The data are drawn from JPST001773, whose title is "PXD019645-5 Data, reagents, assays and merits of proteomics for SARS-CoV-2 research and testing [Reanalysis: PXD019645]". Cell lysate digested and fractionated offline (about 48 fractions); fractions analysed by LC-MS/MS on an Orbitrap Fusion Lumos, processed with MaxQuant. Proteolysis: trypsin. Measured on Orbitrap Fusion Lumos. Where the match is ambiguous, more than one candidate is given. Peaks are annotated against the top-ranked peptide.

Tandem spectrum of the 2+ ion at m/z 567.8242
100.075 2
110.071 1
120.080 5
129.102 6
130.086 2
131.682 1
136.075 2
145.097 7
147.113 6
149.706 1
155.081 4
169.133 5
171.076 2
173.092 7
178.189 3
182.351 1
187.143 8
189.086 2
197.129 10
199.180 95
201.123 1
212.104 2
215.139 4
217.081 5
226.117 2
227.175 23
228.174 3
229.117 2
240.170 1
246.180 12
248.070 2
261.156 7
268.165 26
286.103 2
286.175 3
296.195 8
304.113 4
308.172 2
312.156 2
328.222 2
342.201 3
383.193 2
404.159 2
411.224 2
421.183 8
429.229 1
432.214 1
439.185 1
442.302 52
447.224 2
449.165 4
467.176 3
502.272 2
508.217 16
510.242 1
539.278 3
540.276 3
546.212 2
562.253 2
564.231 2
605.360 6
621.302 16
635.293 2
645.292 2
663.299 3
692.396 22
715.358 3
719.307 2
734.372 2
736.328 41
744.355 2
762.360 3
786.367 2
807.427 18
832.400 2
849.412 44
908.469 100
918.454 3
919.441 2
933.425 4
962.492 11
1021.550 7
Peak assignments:
- y1, 147.113
- y2, 246.180
- y4, 442.302
- y5, 605.360
- y6, 692.396
- y7, 807.427
- y8, 908.469
- y9, 1021.550
- b2, 227.175
- b3, 328.222
- y1-H2O, 129.102
- y1-NH3, 130.086
- y9-H2O²⁺, 502.272
- a2, 199.180
- internal-PV-CO, 169.133
- internal-IT-CO, 187.143
- internal-TD-CO, 189.086
- internal-PV, 197.129
- internal-IT, 215.139
- internal-TD, 217.081
- internal-TDS-H2O, 286.103
- internal-PVV, 296.195
- internal-TDS, 304.113
- internal-SYPV, 447.224
- internal-TDSY, 467.176
- immonium Y, 136.075
Candidates, best first:
1. LITDSYPVVK | 99%
PTMs: none | Calculated mass: 1133.6332 Da | Error: +0.5 ppm | Intensity explained: 59% | Bonds covered: 8 of 9